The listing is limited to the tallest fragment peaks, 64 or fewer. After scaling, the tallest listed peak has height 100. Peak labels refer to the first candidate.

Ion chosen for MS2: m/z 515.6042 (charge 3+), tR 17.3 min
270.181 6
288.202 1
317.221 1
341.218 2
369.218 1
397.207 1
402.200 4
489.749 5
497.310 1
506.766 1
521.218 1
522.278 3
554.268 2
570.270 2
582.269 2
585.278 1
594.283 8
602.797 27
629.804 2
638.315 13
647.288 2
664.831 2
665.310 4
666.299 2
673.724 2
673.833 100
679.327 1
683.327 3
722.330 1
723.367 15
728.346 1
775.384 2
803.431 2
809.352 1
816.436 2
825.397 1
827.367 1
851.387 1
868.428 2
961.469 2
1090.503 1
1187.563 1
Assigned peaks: 489.749 y7²⁺; 554.268 y8²⁺ +E; 602.797 y9²⁺ +P; 638.315 y10²⁺ +A; 673.833 y11²⁺ +A; 723.367 y12²⁺ +V; 270.181 b3 +VVA; 341.218 b4 +A; 775.384 y6-NH3; 961.469 y7-NH3; 1090.503 y8-NH3; 1187.563 y9-NH3; 594.283 y9-NH3²⁺; 629.804 y10-NH3²⁺; 664.831 y11-H2O²⁺; 683.327 int PEWNR
Proposed peptide: VVAAPEWNRPYSR (very strong, 99%)
Cleavages seen: 6 of 12; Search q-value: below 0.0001; Precursor neutral mass: 1543.791 Da; Order not shown by the fragments: W7-R13

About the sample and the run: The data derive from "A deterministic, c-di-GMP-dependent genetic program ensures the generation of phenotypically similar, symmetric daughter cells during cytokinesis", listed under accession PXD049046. The sample material stems from Myxococcus xanthus. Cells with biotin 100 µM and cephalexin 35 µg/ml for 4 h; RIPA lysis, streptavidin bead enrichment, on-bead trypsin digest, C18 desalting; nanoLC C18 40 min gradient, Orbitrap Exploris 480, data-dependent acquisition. Enzyme used for proteolysis: trypsin. Which instrument and fragmentation? Orbitrap Exploris 480 and HCD.